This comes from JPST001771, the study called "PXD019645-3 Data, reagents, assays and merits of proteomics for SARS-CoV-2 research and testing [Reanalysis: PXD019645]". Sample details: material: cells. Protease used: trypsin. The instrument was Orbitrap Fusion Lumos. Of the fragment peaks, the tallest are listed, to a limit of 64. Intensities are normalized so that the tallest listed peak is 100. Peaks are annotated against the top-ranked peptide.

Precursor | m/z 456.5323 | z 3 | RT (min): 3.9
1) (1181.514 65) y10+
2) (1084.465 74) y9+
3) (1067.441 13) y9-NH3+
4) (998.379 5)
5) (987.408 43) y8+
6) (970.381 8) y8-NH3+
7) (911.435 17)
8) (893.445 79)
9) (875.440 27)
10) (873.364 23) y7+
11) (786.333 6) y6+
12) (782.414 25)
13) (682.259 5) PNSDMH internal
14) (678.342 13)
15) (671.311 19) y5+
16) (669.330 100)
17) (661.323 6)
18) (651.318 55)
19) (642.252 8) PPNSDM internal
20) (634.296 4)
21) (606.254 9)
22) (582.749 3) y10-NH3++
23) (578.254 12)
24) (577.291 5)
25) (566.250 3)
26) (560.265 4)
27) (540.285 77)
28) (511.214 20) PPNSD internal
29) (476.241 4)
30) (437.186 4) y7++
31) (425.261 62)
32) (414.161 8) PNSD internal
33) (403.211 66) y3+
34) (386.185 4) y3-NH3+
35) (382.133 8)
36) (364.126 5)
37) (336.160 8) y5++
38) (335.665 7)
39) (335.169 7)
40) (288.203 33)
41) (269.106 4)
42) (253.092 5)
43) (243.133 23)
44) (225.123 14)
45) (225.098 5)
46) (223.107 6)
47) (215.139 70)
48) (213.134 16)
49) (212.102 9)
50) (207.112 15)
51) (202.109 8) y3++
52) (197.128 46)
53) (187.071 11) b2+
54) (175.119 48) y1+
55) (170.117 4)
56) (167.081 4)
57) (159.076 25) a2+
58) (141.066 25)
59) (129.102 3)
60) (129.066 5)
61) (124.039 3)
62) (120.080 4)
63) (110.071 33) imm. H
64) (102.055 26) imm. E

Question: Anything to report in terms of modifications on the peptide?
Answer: No, none to report.

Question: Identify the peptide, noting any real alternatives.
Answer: GEPPNSDMHPMR (confident, 99%)

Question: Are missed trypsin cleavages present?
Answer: It has none.